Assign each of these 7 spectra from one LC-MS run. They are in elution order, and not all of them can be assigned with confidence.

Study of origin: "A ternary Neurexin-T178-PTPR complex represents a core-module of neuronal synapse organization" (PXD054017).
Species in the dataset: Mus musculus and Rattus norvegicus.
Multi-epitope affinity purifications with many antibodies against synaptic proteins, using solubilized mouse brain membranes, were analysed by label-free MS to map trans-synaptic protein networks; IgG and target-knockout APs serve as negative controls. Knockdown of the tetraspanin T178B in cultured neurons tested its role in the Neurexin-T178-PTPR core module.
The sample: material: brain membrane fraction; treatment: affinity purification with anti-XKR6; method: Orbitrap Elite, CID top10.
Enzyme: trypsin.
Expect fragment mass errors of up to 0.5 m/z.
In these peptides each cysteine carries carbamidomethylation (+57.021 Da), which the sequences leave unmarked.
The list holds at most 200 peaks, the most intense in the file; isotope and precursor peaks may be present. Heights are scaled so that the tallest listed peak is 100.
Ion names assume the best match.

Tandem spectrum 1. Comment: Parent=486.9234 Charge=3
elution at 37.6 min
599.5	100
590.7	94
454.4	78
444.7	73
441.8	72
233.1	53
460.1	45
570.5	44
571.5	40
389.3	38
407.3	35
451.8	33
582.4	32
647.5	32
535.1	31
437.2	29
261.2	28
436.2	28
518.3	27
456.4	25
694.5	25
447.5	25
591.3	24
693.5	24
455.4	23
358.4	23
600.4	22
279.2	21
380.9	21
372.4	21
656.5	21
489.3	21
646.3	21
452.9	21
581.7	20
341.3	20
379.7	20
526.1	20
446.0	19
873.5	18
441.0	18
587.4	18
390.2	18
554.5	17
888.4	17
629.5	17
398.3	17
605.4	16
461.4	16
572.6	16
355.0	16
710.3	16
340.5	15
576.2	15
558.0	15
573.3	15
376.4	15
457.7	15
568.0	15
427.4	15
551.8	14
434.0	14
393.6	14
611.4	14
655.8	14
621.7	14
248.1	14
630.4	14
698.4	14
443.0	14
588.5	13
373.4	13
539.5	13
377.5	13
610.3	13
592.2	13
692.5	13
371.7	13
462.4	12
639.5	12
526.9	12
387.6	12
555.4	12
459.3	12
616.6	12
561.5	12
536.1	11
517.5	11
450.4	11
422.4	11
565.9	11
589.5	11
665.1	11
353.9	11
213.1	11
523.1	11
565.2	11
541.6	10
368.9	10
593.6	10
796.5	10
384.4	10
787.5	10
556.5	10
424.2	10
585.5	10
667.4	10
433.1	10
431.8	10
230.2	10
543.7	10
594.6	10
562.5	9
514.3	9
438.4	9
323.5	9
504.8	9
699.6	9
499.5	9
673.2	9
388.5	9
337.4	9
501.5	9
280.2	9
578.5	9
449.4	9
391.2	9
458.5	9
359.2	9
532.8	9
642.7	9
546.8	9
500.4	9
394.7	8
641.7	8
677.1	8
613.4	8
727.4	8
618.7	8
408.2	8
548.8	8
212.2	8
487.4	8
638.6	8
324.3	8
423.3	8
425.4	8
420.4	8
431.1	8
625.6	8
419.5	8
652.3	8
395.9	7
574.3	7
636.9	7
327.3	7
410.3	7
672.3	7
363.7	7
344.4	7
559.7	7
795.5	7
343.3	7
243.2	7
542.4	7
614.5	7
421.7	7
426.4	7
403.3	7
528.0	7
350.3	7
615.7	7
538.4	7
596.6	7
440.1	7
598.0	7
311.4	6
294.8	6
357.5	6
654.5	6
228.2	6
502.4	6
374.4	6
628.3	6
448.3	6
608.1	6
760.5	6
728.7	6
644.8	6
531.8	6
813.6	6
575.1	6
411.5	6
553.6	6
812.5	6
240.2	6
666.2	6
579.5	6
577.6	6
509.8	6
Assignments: 248.1: y2 +TK, 489.3: y4 +LQ, 813.6: y7 +NQ(-nh3)V, 407.3: y7++, 535.1: y9++ +QQ, 261.2: b2 +FL, 518.3: b4 +EQ, 646.3: b5 +Q, 233.1: a2
Rank 1: FLEQQNQ(-nh3)VLQTK
Confidence: doubtful, 25%
Also possible: FLEQQN(-nh3)QVLQTK - doubtful, 15%; FLEQQNQVLQ(-nh3)TK - doubtful, 15%
The doubt is over which residue is modified.

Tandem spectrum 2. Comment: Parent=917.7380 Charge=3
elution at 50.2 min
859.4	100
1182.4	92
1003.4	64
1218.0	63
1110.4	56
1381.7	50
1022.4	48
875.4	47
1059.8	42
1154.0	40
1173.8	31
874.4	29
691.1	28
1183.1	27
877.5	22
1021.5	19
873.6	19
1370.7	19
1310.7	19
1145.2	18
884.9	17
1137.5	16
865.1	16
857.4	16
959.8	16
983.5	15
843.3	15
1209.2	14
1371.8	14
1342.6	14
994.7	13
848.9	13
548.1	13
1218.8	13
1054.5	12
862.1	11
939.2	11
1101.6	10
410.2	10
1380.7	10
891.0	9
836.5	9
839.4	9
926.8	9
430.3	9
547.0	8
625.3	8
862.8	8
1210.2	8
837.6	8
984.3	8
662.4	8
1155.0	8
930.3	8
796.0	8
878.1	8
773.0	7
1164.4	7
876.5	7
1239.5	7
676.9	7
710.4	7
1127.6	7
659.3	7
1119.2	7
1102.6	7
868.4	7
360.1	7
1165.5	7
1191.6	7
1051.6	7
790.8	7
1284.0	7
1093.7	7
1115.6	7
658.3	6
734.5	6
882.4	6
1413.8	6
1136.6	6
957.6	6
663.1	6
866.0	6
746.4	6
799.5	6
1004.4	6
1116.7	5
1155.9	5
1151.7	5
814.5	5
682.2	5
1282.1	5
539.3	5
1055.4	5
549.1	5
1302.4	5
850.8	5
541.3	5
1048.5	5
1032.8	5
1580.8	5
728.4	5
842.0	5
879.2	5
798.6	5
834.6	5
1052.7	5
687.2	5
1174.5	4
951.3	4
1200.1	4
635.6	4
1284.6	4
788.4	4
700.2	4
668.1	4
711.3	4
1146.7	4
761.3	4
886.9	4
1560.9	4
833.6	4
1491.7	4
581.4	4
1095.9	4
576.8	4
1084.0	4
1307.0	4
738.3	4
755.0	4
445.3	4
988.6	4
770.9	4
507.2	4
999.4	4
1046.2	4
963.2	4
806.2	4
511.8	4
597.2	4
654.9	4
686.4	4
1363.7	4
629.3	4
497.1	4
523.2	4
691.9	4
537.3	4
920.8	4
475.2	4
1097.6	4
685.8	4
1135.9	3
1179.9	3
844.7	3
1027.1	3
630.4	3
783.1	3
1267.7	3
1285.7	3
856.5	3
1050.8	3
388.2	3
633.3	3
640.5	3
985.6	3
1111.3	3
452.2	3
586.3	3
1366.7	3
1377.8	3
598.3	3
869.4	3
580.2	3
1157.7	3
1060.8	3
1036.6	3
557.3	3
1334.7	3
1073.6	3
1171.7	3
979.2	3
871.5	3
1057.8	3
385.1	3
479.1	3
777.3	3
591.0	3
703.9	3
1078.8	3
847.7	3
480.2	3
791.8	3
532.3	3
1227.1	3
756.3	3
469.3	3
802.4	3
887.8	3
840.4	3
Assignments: 875.4: y8, 1022.4: y9 +F, 1137.5: y10 +D, 1284.6: y11 +F, 1381.7: y12 +P, 1580.8: y14 +AQ, 859.4: y15++ +H, 959.8: y17++ +NS, 1003.4: y18++ +S, 1059.8: y19++ +I, 1110.4: y20++ +T, 1154.0: y21++ +S, 1182.4: y22++ +G, 1218.0: y23++ +A, 1310.7: y25++ +GQ, 874.4: y25+++, 388.2: b4, 445.3: b5 +G, 532.3: b6 +S, 633.3: b7 +T, 746.4: b8 +I, 1370.7: b14, 939.2: b18++, 857.4: y8-H2O, 1101.6: y20-H2O++, 1145.2: y21-H2O++, 1173.8: y22-H2O++, 1209.2: y23-H2O++, 876.5: y8 isotope, 1285.7: y11 isotope, 1371.8: b14 isotope
Rank 1: MGQAGSTISNSHAQPFDFPDDSQN(deam)AK
Confidence: leaning, 75%
Also possible: MGQAGSTISNSHAQPFDFPDDSQ(deam)NAK - doubtful, 20%
The doubt is over which residue is modified.
Protein's organism: Mus musculus

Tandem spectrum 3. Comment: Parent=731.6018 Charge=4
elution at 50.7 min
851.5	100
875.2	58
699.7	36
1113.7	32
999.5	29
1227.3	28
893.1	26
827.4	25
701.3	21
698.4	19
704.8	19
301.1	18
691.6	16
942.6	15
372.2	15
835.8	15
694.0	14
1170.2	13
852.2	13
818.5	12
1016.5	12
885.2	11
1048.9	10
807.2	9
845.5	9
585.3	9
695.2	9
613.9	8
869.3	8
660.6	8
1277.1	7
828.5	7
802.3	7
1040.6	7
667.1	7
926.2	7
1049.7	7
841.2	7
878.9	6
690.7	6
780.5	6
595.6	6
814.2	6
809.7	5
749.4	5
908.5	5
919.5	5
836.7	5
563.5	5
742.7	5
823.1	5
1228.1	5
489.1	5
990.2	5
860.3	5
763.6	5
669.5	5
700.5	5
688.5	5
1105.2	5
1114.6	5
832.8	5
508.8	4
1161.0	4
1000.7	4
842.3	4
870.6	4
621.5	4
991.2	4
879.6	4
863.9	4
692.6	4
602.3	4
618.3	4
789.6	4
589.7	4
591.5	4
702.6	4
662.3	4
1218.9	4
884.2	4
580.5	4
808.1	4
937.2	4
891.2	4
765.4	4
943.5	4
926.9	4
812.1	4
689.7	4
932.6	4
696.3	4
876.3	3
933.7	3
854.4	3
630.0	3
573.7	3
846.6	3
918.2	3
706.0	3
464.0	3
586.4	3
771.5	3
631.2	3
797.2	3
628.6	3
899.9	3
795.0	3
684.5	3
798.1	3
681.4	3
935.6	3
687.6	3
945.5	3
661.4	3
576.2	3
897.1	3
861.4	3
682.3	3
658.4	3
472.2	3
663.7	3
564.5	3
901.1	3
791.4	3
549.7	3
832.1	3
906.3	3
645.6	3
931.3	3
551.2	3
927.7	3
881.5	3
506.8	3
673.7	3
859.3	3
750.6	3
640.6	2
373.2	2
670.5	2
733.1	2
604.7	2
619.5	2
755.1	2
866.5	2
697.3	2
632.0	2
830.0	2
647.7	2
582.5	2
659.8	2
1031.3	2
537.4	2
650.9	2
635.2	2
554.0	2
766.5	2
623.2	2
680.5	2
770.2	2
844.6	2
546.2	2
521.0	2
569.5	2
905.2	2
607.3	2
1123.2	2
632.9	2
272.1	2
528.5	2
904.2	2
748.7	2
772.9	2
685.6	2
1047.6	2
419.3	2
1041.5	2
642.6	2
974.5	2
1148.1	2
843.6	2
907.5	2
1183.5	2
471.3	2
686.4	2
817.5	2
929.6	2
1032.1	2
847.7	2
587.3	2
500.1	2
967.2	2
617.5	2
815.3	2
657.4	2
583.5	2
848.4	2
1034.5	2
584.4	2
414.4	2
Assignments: 301.1: y3 +PGK, 372.2: y4 +A, 471.3: y5 +V, 585.3: y6 +N, 698.4: y7 +I, 827.4: y8 +E, 613.9: b10++, 807.2: b14++, 835.8: b15++ +G, 893.1: b16++ +D, 942.6: b17++ +V, 999.5: b18++ +N, 1048.9: b19++ +V, 1113.7: b20++ +E, 1170.2: b21++ +I, 1227.3: b22++ +N, 818.5: b22+++, 851.5: b23+++ +V, 875.2: b24+++ +A, 699.7: y14++ or b19+++, 373.2: y4 isotope, 586.4: y6 isotope, 828.5: y8 isotope
Rank 1: NHKEEMS(fo)QLTGQNSGDVNVEINVAPGK
Confidence: doubtful, 35%
Also possible: (fo)-NHKEEMSQLTGQNSGDVNVEINVAPGK - doubtful, 30%; NHKEEMSQLT(fo)GQNSGDVNVEINVAPGK - doubtful, 10%; NHKEEMSQLTGQNS(fo)GDVNVEINVAPGK - doubtful, 5%
The doubt is over which residue is modified.

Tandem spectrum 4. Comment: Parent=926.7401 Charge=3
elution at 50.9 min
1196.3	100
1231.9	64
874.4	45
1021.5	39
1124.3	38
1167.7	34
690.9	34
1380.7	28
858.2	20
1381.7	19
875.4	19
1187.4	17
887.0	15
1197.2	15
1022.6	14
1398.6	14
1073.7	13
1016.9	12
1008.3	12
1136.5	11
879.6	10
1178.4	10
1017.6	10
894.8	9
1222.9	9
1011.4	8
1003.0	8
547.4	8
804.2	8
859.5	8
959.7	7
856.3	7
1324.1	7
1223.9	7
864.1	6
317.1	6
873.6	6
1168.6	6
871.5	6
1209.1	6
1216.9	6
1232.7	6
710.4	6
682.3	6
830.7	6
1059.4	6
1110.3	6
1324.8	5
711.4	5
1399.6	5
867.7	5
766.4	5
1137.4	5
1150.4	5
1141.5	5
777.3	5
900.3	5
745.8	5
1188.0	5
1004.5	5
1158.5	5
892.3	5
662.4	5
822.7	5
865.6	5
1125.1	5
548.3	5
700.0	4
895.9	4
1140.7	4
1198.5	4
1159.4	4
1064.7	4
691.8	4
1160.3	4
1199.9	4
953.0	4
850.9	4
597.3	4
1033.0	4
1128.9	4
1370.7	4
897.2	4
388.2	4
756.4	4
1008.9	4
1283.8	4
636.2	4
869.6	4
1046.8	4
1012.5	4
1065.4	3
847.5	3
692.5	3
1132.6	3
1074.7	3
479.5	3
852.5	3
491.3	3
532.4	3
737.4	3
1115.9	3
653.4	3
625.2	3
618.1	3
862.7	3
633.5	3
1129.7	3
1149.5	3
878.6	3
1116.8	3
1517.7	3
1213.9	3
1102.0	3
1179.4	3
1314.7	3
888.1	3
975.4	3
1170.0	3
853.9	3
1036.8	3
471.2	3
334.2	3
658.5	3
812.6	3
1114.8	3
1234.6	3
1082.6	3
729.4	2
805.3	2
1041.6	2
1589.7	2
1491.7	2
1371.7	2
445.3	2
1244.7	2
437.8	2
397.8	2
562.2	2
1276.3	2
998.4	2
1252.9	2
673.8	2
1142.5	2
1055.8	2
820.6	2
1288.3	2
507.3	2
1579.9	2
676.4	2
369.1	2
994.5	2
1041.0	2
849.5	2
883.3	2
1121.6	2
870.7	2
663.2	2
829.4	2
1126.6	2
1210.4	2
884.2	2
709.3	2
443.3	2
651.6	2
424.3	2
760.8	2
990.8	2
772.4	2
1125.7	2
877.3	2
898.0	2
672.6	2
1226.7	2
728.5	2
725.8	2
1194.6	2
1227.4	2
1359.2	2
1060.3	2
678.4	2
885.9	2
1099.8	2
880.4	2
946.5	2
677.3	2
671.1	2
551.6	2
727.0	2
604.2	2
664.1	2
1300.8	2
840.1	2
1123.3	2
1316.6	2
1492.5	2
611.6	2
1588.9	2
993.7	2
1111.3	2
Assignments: 662.4: y6, 777.3: y7 +D, 874.4: y8 +P, 1021.5: y9 +F, 1136.5: y10 +D, 1380.7: y12 +PF, 1016.9: y18++, 1073.7: y19++ +I, 1124.3: y20++ +T, 1167.7: y21++ +S, 1196.3: y22++ +G, 1231.9: y23++ +A, 317.1: b3 +MGQ, 388.2: b4 +A, 445.3: b5 +G, 975.4: b10, 1398.6: b14, 879.6: b17++ +PFD, 690.9: y12++ or b14-H2O++, 1008.3: y18-H2O++ or y18-NH3++, 1187.4: y22-H2O++ or y22-NH3++, 1222.9: y23-H2O++ or y23-NH3++, 875.4: y8 isotope, 1022.6: y9 isotope, 1137.4: y10 isotope, 1381.7: y12 isotope, 1399.6: b14 isotope
Rank 1: MGQAGSTIS(fo)NSHAQPFDFPDDSQNAK
Confidence: doubtful, 30%
Also possible: MGQAGST(fo)ISNSHAQPFDFPDDSQNAK - doubtful, 30%; MGQAGSTISNS(fo)HAQPFDFPDDSQNAK - doubtful, 15%; MGQAGS(fo)TISNSHAQPFDFPDDSQNAK - doubtful, 10%
The doubt is over which residue is modified.
Protein's organism: Mus musculus

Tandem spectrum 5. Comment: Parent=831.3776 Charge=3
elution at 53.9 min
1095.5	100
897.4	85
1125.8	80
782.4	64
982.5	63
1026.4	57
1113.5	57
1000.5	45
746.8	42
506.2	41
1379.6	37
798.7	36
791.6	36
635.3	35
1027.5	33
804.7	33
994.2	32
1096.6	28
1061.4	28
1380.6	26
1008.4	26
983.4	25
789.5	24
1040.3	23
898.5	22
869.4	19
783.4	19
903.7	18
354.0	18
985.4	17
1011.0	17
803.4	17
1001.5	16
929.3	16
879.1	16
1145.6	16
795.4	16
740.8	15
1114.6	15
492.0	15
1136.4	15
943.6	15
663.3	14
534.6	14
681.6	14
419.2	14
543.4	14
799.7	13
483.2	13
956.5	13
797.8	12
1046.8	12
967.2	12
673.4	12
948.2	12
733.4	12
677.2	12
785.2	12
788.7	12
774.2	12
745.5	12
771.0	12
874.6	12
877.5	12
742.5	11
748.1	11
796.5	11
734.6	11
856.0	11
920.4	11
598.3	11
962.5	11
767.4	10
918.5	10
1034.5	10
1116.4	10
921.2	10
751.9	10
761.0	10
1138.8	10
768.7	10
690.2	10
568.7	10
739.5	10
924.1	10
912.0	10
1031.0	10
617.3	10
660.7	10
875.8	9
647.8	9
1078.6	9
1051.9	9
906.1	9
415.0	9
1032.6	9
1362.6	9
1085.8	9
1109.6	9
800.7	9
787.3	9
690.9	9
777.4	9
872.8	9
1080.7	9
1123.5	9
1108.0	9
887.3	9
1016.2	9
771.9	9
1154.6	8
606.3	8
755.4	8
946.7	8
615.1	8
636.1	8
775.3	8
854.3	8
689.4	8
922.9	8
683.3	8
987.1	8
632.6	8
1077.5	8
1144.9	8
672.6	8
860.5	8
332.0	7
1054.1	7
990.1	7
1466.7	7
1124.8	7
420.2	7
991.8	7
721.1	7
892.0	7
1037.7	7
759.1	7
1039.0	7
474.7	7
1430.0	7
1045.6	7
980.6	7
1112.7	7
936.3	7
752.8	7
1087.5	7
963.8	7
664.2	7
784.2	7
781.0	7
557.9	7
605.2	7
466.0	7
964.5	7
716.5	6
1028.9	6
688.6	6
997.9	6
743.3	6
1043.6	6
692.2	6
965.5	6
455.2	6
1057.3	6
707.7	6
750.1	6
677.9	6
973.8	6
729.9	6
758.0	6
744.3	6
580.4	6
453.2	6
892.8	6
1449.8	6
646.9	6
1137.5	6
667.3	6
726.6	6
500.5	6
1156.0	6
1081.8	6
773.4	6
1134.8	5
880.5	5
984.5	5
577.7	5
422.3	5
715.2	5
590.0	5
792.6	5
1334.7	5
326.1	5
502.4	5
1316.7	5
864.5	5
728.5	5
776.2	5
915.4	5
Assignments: 419.2: y5, 506.2: y6 +S, 635.3: y7 +E, 782.4: y8 +F, 897.4: y9 +D, 1026.4: y10 +E, 606.3: y12++ +GQ, 1379.6: y14 +E(-h2o)G, 690.2: y14++, 746.8: y15++ +L, 803.4: y16++ +L, 860.5: y17++ +N, 1125.8: y21++, 773.4: b6, 1000.5: b8 +NL, 1113.5: b9 +L, 1466.7: b13, 798.7: b14++ +E, 856.0: b15++ +D, 994.2: b17++ +FE, 1109.6: b20++ +SSG, 617.3: y7-H2O, 1008.4: y10-H2O, 455.2: b4-H2O, 869.4: b7-H2O, 982.5: b8-H2O, 1095.5: b9-H2O, 783.4: y8 isotope, 898.5: y9 isotope, 1001.5: b8 isotope, 1027.5: y10 isotope, 1096.6: b9-H2O isotope, 1114.6: b9 isotope, 1380.6: y14 isotope
Rank 1: EIETYHNLLE(-h2o)GGQEDFESSGAGK
Confidence: tentative, 55%
Also possible: EIETYHNLLEGGQE(-h2o)DFESSGAGK - doubtful, 25%
The doubt is over which residue is modified.

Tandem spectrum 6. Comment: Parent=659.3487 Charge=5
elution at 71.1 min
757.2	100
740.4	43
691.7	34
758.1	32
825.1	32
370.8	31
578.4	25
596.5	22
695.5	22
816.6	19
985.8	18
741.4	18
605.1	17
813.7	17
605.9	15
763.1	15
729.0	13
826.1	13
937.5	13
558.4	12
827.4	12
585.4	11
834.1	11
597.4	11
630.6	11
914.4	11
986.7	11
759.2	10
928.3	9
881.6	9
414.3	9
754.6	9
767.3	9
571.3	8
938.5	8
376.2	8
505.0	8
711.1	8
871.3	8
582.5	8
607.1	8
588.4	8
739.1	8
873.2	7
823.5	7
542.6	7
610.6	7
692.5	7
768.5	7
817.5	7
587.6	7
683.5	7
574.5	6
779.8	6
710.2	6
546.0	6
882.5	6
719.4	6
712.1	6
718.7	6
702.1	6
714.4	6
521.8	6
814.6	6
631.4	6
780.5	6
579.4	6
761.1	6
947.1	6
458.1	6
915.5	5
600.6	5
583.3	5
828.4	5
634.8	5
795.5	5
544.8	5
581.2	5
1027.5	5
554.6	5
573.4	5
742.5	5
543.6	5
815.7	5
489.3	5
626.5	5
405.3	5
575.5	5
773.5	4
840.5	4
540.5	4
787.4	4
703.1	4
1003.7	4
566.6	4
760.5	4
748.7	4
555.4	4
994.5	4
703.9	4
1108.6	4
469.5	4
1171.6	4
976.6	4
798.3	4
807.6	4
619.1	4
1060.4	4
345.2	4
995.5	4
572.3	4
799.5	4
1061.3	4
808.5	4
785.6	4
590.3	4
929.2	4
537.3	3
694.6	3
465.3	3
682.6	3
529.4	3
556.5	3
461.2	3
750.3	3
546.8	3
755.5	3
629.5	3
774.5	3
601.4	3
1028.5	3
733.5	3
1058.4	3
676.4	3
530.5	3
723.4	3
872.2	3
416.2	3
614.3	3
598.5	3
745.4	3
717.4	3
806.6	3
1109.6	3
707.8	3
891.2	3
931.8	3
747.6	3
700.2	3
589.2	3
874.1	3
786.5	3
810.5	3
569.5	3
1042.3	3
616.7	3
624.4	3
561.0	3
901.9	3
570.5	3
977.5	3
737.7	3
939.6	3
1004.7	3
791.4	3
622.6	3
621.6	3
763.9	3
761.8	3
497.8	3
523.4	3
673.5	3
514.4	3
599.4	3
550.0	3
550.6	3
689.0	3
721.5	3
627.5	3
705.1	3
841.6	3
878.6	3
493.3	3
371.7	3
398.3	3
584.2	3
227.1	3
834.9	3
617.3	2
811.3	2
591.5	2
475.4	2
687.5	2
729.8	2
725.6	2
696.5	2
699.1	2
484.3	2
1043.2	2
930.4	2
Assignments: no ion series assigned
Rank 1: no confident match

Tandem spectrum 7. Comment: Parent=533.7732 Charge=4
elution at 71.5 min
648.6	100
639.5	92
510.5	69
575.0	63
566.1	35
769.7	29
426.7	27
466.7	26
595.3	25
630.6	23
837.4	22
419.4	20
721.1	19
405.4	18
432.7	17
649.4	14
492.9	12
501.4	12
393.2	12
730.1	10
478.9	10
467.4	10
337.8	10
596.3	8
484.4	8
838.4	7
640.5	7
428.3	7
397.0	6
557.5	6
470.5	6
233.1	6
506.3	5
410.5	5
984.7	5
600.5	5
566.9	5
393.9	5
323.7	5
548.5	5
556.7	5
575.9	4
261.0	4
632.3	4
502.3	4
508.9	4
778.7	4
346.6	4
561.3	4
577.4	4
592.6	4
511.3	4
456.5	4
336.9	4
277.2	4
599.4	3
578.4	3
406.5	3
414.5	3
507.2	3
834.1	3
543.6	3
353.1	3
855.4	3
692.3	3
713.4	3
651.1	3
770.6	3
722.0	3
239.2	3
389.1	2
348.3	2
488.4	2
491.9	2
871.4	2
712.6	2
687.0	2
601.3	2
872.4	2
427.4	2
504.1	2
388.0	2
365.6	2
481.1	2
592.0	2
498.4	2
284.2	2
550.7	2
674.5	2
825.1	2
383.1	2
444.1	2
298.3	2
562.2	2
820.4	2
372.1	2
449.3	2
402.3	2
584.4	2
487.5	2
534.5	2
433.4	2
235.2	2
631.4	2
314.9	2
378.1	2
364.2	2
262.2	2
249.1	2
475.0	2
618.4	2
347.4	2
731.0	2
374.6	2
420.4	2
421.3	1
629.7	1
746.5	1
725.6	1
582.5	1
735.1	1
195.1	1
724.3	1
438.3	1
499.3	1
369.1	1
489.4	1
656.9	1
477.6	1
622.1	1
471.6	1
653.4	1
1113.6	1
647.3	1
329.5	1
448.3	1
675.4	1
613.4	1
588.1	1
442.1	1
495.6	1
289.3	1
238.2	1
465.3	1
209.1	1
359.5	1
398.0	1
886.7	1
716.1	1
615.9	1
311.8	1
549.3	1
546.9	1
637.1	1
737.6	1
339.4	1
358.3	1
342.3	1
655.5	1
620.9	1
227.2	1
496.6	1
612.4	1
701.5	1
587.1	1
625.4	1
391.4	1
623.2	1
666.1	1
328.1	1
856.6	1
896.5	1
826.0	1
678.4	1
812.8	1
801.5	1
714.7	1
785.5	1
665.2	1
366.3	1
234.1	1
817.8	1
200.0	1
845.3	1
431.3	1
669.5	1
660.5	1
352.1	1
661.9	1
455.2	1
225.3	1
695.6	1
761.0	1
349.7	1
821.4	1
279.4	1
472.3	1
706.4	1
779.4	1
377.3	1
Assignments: no ion series assigned
Rank 1: no reliable match